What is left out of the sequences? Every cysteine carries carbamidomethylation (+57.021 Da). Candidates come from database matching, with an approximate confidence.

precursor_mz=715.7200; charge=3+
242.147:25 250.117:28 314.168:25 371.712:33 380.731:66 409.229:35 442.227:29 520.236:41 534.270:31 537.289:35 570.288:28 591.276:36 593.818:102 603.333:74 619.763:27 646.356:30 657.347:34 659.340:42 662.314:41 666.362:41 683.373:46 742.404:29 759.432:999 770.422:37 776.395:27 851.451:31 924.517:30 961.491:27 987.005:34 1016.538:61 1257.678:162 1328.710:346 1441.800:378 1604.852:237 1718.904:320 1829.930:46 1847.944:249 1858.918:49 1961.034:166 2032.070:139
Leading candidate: LALENYLAALQADPPRPHR [very strong]
Elemental formula: C96H153N29O27
Error: -5.1 ppm
Stretches of unproven order: L10-D13, P14-R16, P17-R19
Assigned peaks:
* 242.147 = internal-LQ
* 314.168 = internal-ALE
* 371.712 = y6-NH3 2+
* 409.229 = y3
* 520.236 = internal-LENY
* 593.818 = y10 2+
* 742.404 = y6-NH3
* 759.432 = y6
* 1016.538 = y18 2+
* 1257.678 = y11
* 1328.710 = y12
* 1441.800 = y13
* 1604.852 = y14
* 1718.904 = y15
* 1829.930 = y16-H2O
* 1847.944 = y16
* 1961.034 = y17
* 2032.070 = y18

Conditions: The enzyme used for digestion was trypsin. The instrument used was timsTOF Pro.